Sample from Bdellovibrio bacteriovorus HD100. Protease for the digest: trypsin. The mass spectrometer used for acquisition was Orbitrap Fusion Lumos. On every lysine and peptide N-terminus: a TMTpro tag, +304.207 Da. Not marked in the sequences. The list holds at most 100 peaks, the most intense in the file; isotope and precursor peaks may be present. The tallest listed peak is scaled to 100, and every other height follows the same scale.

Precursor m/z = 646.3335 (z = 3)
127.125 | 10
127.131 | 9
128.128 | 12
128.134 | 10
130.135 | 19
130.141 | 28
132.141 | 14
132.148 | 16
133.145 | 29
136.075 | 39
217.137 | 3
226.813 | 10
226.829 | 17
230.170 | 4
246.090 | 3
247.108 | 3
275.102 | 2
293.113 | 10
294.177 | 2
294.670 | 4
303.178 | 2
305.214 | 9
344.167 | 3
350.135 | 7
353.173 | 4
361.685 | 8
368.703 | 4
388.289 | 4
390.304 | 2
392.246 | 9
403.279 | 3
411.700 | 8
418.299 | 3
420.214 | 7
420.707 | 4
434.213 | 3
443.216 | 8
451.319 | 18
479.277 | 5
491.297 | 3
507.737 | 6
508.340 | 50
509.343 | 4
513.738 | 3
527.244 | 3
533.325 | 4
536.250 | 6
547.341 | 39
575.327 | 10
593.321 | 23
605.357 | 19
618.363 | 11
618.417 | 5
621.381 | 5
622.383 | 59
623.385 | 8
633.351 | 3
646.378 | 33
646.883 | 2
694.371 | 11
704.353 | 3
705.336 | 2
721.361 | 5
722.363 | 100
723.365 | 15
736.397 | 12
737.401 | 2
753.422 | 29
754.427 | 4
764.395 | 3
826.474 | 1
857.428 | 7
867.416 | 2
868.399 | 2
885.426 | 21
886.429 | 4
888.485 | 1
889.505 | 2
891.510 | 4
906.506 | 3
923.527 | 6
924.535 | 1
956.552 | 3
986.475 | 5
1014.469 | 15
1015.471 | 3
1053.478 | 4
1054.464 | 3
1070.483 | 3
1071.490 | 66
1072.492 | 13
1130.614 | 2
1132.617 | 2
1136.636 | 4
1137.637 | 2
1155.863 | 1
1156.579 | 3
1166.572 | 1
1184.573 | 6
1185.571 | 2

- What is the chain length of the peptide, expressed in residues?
  Number of residues: 12.

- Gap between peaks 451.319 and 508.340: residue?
  The gap equals 57.021 and corresponds to glycine (G), which has a residue mass of 57.021.

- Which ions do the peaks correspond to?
  451.319 y1, 508.340 y2, 622.383 y3, 753.422 y4, 923.527 y6, 392.246 b1, 479.277 b2, 593.321 b3, 722.363 b4, 885.426 b5, 1014.469 b6, 1071.490 b7, 1184.573 b8, 605.357 y3-NH3, 303.178 y3-NH3 2+, 736.397 y4-NH3, 368.703 y4-NH3 2+, 906.506 y6-NH3, 704.353 b4-H2O, 705.336 b4-NH3, 867.416 b5-H2O, 868.399 b5-NH3, 1053.478 b7-H2O, 1054.464 b7-NH3, 1166.572 b8-H2O, 694.371 a4, 857.428 a5, 986.475 a6, 1156.579 a8, 246.090 internal MN, 275.102 internal EY-H2O, 293.113 internal EY, 350.135 internal YEG, 136.075 immonium Y, 305.214 intact tag, 127.125 tag reporter, 127.131 tag reporter, 128.128 tag reporter, 128.134 tag reporter, 130.135 tag reporter, 130.141 tag reporter, 132.141 tag reporter, 132.148 tag reporter, 133.145 tag reporter, 509.343 y2 M+1, 623.385 y3 M+1, 723.365 b4 M+1, 737.401 y4-NH3 M+1, 754.427 y4 M+1, 886.429 b5 M+1, 924.535 y6 M+1, 1015.471 b6 M+1, 1072.492 b7 M+1, 1185.571 b8 M+1

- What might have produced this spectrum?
  SSNEYEGLMNGK, high

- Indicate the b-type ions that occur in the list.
  b1, b2, b3, b4, b5, b6, b7 and b8.

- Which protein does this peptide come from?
  DUF3617 domain-containing protein (Bd2314, Q6MKR9), residues 133 to 144.

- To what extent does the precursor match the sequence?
  By calculation the m/z is 646.3359, which means an error of -3.6 ppm.

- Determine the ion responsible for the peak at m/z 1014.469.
  At m/z 1014.469 the ion is b6, which denotes the first 6 residues (SSNEYE), charge 1+.